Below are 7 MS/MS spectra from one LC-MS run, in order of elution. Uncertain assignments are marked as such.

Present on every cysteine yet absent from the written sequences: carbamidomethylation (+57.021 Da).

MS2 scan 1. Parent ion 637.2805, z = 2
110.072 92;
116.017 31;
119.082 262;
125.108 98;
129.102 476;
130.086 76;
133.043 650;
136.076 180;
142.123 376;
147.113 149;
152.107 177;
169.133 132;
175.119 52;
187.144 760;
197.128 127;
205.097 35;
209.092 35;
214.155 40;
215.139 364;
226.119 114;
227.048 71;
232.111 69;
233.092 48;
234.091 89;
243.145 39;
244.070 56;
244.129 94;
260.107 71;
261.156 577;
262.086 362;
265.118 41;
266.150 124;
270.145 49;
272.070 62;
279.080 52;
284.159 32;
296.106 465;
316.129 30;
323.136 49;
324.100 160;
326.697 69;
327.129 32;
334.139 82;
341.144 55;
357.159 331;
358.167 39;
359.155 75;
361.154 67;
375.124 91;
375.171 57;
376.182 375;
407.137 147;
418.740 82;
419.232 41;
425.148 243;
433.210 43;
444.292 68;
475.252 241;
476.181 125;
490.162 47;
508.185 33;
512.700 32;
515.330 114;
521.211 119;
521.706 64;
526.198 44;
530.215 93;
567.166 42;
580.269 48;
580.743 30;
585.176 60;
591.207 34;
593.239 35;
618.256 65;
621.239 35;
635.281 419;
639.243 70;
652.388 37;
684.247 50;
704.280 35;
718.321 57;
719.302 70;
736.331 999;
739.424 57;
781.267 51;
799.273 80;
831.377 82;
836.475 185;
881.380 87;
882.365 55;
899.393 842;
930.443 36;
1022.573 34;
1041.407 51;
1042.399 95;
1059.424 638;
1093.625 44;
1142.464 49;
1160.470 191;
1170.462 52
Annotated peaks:
147.113: y1 +K
261.156: y2 +N
376.182: y3 +D
475.252: y4 +V
635.281: y5 +C
736.331: y6 +T
899.393: y7 +Y
1059.424: y8 +C
530.215: y8²⁺
1160.470: y9 +T
580.743: y9²⁺
215.139: b2 +LT
375.171: b3 +C
129.102: y1-H2O
130.086: y1-NH3
243.145: y2-H2O
244.129: y2-NH3
359.155: y3-NH3
618.256: y5-NH3
718.321: y6-H2O
719.302: y6-NH3
881.380: y7-H2O
882.365: y7-NH3
1041.407: y8-H2O
1042.399: y8-NH3
521.211: y8-H2O²⁺
521.706: y8-NH3²⁺
1142.464: y9-H2O
197.128: b2-H2O
357.159: b3-H2O
187.144: a2
232.111: int. CV-CO
234.091: int. TC-CO
260.107: int. CV
262.086: int. TC
265.118: int. YT
296.106: int. CY-CO
324.100: int. CY
361.154: int. TCV
407.137: int. TCY-H2O
425.148: int. TCY
476.181: int. TCVD
526.198: int. TCYT
585.176: int. CYTC
133.043: immonium C(cam)
136.076: immonium Y
Best match: LTCYTCVDNK
Conf.: firm
Theoretical neutral mass: 1272.5479 Da
Precursor error: -1.1 ppm
Observed mass: 1272.546 Da
Specificity: one end was not made by the enzyme
Residues the ladder does not order: none

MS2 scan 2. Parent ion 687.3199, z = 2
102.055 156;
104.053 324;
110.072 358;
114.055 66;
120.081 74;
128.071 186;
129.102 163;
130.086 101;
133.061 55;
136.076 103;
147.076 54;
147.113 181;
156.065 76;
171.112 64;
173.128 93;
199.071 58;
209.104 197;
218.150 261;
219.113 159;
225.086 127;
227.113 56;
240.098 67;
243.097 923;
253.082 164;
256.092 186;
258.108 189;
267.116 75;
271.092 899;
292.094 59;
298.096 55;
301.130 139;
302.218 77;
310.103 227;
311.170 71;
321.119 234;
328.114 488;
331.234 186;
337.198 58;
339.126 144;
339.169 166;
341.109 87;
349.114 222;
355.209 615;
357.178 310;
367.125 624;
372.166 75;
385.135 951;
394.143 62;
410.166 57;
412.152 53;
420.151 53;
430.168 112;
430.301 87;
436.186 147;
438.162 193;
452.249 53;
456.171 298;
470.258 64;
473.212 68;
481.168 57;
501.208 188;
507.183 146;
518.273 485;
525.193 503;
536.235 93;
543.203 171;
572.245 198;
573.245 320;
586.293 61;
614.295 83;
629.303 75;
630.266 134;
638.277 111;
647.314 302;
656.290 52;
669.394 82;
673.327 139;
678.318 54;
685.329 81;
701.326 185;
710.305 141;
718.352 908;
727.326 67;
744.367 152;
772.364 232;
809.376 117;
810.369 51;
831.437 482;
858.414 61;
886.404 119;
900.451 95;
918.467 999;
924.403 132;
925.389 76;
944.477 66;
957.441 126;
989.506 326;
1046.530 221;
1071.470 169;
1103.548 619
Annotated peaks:
147.113: y1 +K
218.150: y2 +A
355.209: y3 +H
518.273: y4 +Y
647.314: y5 +E
718.352: y6 +A
831.437: y7 +L
918.467: y8 +S
989.506: y9 +A
1046.530: y10 +G
1103.548: y11 +G
156.065: b1 +(+26)-E
271.092: b2 +D
328.114: b3 +G
385.135: b4 +G
456.171: b5 +A
543.203: b6 +S
656.290: b7 +L
727.326: b8 +A
129.102: y1-H2O
130.086: y1-NH3
337.198: y3-H2O
629.303: y5-H2O
701.326: y6-NH3
900.451: y8-H2O
253.082: b2-H2O
310.103: b3-H2O
367.125: b4-H2O
438.162: b5-H2O
525.193: b6-H2O
638.277: b7-H2O
128.071: a1
243.097: a2
678.318: p-H2O²⁺
209.104: int. HA
301.130: int. YH
372.166: int. YHA
501.208: int. AEYH
102.055: immonium E
110.072: immonium H
136.076: immonium Y
Best match: (+26)-EDGGASLAEYHAK
Conf.: good
Theoretical neutral mass: 1372.6259 Da
Precursor error: -0.5 ppm
Observed mass: 1372.625 Da
Residues the ladder does not order: none

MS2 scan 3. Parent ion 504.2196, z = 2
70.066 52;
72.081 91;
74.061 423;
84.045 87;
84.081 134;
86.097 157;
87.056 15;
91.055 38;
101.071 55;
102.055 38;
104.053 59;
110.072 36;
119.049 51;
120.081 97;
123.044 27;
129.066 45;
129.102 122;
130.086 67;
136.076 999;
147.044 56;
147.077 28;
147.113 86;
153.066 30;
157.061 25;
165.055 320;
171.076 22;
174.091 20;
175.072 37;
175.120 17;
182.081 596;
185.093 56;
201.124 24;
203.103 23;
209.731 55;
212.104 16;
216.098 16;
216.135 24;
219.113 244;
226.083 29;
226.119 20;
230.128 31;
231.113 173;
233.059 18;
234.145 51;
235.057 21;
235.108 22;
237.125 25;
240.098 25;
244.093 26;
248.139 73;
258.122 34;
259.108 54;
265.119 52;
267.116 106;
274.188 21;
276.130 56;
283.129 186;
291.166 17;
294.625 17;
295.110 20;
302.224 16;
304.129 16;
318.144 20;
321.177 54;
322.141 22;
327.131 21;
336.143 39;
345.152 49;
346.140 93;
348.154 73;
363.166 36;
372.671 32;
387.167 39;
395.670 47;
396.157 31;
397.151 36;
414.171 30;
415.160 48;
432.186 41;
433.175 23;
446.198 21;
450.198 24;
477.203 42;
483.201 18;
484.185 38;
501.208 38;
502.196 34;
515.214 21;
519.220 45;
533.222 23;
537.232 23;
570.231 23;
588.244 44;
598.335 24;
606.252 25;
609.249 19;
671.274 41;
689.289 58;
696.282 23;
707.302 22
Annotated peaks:
182.081: y1 +Y
283.129: y2 +T
363.166: b3 +QFS
450.198: b4 +S
537.232: b5 +S
265.119: y2-H2O
258.122: b2-H2O
259.108: b2-NH3
345.152: b3-H2O
346.140: b3-NH3
432.186: b4-H2O
433.175: b4-NH3
519.220: b5-H2O
606.252: b6-H2O
707.302: b7-H2O
101.071: a1
248.139: a2
304.129: int. FSS-H2O
322.141: int. FSS
74.061: immonium T
84.045: immonium Q-NH3
120.081: immonium F
136.076: immonium Y
Best match: QFSSSSTTY
Conf.: firm
Theoretical neutral mass: 1006.4244 Da
Precursor error: +0.3 ppm
Observed mass: 1006.425 Da
Specificity: one end was not made by the enzyme
Residues the ladder does not order: Q1-S3, S6-T7

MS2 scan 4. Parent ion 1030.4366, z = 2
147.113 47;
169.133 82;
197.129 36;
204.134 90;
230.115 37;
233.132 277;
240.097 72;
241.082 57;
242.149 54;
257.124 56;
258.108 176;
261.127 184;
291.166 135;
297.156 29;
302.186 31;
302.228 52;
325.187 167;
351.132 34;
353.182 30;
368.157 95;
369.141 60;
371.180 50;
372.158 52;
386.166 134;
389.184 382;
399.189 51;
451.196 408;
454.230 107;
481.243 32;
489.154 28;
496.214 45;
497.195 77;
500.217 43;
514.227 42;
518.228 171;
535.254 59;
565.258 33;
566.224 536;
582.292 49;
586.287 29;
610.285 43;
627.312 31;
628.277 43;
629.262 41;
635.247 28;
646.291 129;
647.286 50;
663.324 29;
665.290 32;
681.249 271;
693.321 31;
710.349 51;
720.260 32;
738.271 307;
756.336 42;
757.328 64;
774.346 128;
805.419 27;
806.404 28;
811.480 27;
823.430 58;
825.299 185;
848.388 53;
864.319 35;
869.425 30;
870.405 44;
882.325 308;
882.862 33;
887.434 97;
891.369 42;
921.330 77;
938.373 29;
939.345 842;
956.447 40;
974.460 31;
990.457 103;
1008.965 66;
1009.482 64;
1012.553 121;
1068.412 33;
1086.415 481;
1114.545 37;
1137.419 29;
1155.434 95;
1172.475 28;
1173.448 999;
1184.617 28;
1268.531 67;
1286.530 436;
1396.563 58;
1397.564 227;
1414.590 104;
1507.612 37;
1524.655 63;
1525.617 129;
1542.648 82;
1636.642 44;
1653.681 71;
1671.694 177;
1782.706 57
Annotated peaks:
147.113: y1 +K
204.134: y2 +G
291.166: y3 +S
451.196: y4 +C
566.224: y5 +D
681.249: y6 +N(deam)
738.271: y7 +G
825.299: y8 +S
882.325: y9 +G
939.345: y10 +G
1086.415: y11 +F
1173.448: y12 +S
1286.530: y13 +L
1414.590: y14 +Q
1542.648: y15 +Q
1671.694: y16 +E
261.127: b2 +M(ox)L
389.184: b3 +Q
518.228: b4 +E
646.291: b5 +Q
774.346: b6 +Q
887.434: b7 +L
974.460: b8 +S
720.260: y7-H2O
864.319: y9-H2O
921.330: y10-H2O
1068.412: y11-H2O
1155.434: y12-H2O
1268.531: y13-H2O
1397.564: y14-NH3
1525.617: y15-NH3
1653.681: y16-H2O
891.369: y17-H2O²⁺
197.129: b2-CH4SO
325.187: b3-CH4SO
372.158: b3-NH3
454.230: b4-CH4SO
500.217: b4-H2O
582.292: b5-CH4SO
628.277: b5-H2O
629.262: b5-NH3
710.349: b6-CH4SO
756.336: b6-H2O
823.430: b7-CH4SO
869.425: b7-H2O
870.405: b7-NH3
956.447: b8-H2O
1114.545: b10-CH4SO
233.132: a2
230.115: int. QE-CO
240.097: int. QE-H2O
242.149: int. LQ
257.124: int. QQ
258.108: int. QE
368.157: int. QEQ-H2O
386.166: int. QEQ
514.227: int. QEQQ
Best match: M(ox)LQEQQLSFGGSGN(deam)DCSGK
Conf.: firm
Theoretical neutral mass: 2058.8623 Da
Precursor error: -1.8 ppm
Observed mass: 2058.859 Da
Residues the ladder does not order: M1-L2

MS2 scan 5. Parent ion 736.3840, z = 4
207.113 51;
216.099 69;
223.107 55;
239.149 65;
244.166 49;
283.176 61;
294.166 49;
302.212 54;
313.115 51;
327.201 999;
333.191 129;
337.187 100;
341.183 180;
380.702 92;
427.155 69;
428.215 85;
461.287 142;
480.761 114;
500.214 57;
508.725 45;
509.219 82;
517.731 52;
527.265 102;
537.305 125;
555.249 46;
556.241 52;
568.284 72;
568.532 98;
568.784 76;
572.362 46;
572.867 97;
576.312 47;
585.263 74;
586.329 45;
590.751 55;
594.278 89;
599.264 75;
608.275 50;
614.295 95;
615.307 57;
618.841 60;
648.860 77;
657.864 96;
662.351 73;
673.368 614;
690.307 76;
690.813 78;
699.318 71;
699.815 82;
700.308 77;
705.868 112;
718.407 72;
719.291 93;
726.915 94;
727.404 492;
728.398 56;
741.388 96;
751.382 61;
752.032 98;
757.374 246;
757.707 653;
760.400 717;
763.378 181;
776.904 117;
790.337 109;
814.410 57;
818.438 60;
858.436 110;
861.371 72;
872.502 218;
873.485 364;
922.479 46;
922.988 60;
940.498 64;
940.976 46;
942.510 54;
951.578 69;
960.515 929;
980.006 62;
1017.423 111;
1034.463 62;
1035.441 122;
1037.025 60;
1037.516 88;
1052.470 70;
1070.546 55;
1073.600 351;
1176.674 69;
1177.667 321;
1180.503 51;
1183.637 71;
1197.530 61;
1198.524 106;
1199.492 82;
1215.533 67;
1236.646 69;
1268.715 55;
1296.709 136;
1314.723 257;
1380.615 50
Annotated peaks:
586.329: b5
673.368: b6 +S
337.187: b6²⁺
760.400: b7 +S
380.702: b7²⁺
960.515: b9 +VT
480.761: b9²⁺
1073.600: b10 +L
537.305: b10²⁺
1236.646: b11 +Y
618.841: b11²⁺
942.510: b9-H2O
216.099: int. GAS
Best match: TRLQSSSVTLYISEVQLNTM(ox)AGASVNR selected as M+1
Conf.: tentative
Observed mass: 2941.507 Da (M+1 peak)

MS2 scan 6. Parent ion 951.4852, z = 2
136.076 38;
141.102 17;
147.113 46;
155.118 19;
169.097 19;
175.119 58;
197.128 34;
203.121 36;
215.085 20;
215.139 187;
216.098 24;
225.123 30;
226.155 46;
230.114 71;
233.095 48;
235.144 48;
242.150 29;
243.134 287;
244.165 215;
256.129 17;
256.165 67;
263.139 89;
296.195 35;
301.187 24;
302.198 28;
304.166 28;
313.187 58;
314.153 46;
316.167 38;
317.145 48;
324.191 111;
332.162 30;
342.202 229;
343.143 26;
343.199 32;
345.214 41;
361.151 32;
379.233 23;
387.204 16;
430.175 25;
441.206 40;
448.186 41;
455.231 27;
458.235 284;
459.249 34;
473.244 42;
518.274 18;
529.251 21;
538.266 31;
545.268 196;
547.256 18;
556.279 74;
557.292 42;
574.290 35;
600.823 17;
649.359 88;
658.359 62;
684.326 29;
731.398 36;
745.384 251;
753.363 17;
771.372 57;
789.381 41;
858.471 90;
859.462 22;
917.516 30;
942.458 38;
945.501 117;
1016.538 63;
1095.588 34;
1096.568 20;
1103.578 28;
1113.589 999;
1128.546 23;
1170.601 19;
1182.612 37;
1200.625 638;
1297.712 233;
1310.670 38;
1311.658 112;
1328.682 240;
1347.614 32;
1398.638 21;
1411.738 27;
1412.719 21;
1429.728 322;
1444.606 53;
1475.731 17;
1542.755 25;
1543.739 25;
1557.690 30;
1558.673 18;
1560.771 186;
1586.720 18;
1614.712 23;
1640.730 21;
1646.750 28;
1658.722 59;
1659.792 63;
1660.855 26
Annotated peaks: none
Best match: no peptide assigned
Observed mass: 1900.956 Da

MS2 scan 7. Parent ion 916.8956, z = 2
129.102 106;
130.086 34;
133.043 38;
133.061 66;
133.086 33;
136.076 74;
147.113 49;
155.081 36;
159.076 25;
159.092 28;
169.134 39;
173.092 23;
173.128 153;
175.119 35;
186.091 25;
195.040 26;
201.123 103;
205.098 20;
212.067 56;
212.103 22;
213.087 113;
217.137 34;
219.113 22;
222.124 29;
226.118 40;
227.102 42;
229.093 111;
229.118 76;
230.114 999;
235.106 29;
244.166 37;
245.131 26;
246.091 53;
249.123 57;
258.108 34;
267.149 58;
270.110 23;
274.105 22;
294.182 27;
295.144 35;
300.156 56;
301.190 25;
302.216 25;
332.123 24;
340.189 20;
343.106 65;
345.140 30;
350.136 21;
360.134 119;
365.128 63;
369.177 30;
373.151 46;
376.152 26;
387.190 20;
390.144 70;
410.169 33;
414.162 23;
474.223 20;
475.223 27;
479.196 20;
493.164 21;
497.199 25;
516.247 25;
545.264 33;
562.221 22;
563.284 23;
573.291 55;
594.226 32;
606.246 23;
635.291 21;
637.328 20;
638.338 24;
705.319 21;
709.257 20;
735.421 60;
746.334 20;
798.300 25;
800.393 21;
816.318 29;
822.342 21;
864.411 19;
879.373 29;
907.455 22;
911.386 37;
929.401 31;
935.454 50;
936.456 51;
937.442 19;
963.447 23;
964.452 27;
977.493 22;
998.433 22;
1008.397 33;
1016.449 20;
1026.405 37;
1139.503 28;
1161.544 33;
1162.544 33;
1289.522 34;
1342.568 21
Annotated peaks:
133.061: y1 +N
230.114: y2 +P
390.144: y3 +C
229.118: b2 +DL
300.156: b3 +A
387.190: b4 +S
879.373: b8
1026.405: b9 +M(ox)
1139.503: b10 +I
212.103: y2-H2O
213.087: y2-NH3
369.177: b4-H2O
516.247: b5-H2O
746.334: b7-H2O
1008.397: b9-H2O
201.123: a2
365.128: int. FGC
376.152: int. DM(ox)I
475.223: int. DM(ox)IV
133.043: immonium C(cam)
Best match: DLASFTEDM(ox)IVFGCPN selected as M+1
Conf.: firm
Theoretical neutral mass: 1830.7804 Da
Observed mass: 1831.777 Da (M+1 peak)
Residues the ladder does not order: D1-L2, F5-D8, V11-G13

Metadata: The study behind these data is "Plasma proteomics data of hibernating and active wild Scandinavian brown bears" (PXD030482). Species: Ursus arctos arctos. Digestion protease: trypsin. Instrument: Q Exactive HF (fragmentation by HCD).